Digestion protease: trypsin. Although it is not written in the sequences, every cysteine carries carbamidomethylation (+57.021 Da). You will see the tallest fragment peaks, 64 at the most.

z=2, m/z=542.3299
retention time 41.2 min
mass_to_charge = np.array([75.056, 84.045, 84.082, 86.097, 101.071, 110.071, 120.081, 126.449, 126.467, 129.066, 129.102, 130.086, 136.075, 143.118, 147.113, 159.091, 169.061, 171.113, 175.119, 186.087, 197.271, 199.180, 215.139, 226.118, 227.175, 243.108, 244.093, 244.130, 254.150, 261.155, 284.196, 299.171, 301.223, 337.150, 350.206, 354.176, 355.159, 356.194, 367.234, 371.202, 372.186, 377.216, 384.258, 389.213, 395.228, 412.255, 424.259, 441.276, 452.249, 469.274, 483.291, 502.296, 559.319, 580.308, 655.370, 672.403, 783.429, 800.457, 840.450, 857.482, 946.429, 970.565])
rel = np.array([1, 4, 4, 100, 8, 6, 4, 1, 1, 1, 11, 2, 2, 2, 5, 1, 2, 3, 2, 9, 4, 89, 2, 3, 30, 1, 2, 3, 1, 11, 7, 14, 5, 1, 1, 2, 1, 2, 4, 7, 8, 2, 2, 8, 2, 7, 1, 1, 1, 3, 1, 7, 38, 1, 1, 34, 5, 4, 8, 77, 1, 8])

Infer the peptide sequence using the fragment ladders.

Precursor neutral mass is 1082.645 Da (m/z 542.3299, charge state 2+).

For the y series, read from the C-terminus and start from water plus a proton (19.018):
y1 147.113: +128.095 = K
y2 261.155: +114.042 = N
y3 389.213: +128.058 = Q
y4 502.296: +113.083 = L/I
y5 559.319: +57.023 = G
y6 672.403: +113.084 = L/I
y7 800.457: +128.054 = Q
y8 857.482: +57.025 = G
y9 970.565: +113.083 = L/I
From the end of the y ladder to the whole peptide (MH+): 113.09 = L/I

From a start of one proton (1.007), the b ions read from the N-terminal end:
b2 227.175: +226.168 = a mass that would fit L/I + L/I
b3 284.196: +57.021 = G
b4 412.255: +128.059 = Q

The peptide in the match is LLGQLGLQNK, at 1082.645 Da by calculation. The masses do not tell L from I, so that choice is not read from the ladders.

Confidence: very strong, 99%
Fragment matches: y1 at 147.113 | y2 at 261.155 | y3 at 389.213 | y4 at 502.296 | y5 at 559.319 | y6 at 672.403 | y7 at 800.457 | y8 at 857.482 | y9 at 970.565 | b2 at 227.175 | b3 at 284.196 | b4 at 412.255 | y1-H2O at 129.102 | y1-NH3 at 130.086 | y2-NH3 at 244.130 | y3-H2O at 371.202 | y3-NH3 at 372.186 | y6-NH3 at 655.370 | y7-NH3 at 783.429 | y8-NH3 at 840.450 | b4-NH3 at 395.228 | a2 at 199.180 | a4 at 384.258 | internal LG-CO at 143.118 | internal LG at 171.113 | internal GQ at 186.087 | internal QN at 243.108 | internal LGQ at 299.171 | internal LQN at 356.194 | imm Q-NH3 at 84.045 | imm K-NH3 at 84.082 | imm L/I at 86.097 | imm Q at 101.071